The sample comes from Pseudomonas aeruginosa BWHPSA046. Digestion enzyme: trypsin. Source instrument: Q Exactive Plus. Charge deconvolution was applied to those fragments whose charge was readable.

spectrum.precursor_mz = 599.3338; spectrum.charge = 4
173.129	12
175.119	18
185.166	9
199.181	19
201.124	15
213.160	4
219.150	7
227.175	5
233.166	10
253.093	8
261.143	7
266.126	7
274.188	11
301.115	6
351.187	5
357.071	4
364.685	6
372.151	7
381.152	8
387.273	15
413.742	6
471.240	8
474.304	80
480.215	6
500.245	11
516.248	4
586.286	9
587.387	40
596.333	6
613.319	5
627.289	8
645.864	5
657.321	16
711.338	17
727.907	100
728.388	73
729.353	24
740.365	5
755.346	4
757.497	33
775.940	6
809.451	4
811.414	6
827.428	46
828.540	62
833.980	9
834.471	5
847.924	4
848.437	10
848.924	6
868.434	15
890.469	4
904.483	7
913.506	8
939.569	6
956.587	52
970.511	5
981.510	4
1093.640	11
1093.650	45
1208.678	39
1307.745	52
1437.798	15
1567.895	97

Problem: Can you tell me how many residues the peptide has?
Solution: It contains 22 residues.

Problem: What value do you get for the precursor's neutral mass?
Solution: With 1.00728 as the proton mass, (m/z − 1.00728) × 4 = 2393.306 Da.

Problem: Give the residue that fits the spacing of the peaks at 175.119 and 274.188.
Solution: The gap equals 99.069 and corresponds to valine (V), which has a residue mass of 99.068.

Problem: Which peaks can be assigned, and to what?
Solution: 727.907 y13^2 | 1567.895 y14 | 474.304 y4 | 828.540 y8 | 956.587 y9 | 1307.745 y12 | 827.428 b8 | 1093.650 y10 | 587.387 y5 | 1208.678 y11 | 757.497 y7 | 199.181 LL-CO internal | 175.119 y1 | 711.338 b7-NH3 | 657.321 b6 | 201.124 a2 | 1437.798 y13-NH3 | 387.273 y3 | 274.188 y2 | 185.166 VL-CO internal | 833.980 y15^2 | 586.286 b5 | 253.093 DH internal | 381.152 DHQ internal | 266.126 HQ internal | 372.151 NDAA internal | 904.483 b17^2 | 364.685 b7^2 | 301.115 NDA internal | 939.569 y9-NH3 | 596.333 y11-NH3^2 | 775.940 y14-NH3^2 | 227.175 LL internal | 645.864 y12-NH3^2 | 847.924 b16^2 | 213.160 VL internal

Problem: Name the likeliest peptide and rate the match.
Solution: LDKNDAAVLFVDHQAGLLSLVR (very strong, 99%)

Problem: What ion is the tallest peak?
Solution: m/z 727.907 is y13^2: the last 13 residues (FVDHQAGLLSLVR), charge 2+.

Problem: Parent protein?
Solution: Hydrolase (ycaC, A0A072ZYV6), residues 8 to 29 (shared; other genes: 2).

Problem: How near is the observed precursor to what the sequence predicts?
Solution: Theory gives m/z 599.3339; the error is then -0.3 ppm.

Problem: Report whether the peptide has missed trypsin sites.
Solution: 1, C-terminal to K3.